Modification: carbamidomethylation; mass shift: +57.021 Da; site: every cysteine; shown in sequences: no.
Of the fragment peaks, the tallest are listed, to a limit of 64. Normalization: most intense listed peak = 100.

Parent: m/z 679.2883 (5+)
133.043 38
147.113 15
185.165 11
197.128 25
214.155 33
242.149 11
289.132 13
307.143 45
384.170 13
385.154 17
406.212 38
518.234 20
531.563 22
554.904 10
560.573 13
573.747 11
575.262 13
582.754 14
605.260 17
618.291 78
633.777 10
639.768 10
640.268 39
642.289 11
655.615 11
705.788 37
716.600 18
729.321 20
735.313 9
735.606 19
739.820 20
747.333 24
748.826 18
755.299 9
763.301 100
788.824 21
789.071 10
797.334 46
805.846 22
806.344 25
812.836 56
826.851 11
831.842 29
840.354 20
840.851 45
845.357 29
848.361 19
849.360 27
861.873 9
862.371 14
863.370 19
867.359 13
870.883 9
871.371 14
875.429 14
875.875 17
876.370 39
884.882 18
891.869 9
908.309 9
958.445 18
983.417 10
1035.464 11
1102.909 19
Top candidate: QICPYGSGIIVGPDDSAVDMDECKEPDVCK, carrying a calcium ion in place of two protons (+37.947 Da) at an undetermined site (90%)
Source protein: Fibrillin-1 (FBN1, P35555)
Location: 2109-2138
Taxon: Homo sapiens
Measured neutral mass: 3391.405 Da
Peak labels:
147.113  y1
307.143  y2
406.212  y3
618.291  y5
747.333  y6
875.429  y7
1035.464  y8
518.234  y8 2+
582.754  y9 2+
640.268  y10 2+
705.788  y11 2+
763.301  y12 2+
812.836  y13 2+
848.361  y14 2+
891.869  y15 2+
716.600  y18 3+
1102.909  y19 2+
735.606  y19 3+
242.149  b2
806.344  b7
863.370  b8
289.132  y2-H2O
729.321  y6-H2O
573.747  y9-H2O 2+
384.170  b3-H2O
385.154  b3-NH3
845.357  b8-H2O
958.445  b9-H2O
214.155  a2
133.043  imm. C(cam)

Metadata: Origin (species): Homo sapiens. Proteolytic enzyme: trypsin. Which instrument and fragmentation? Q Exactive and HCD.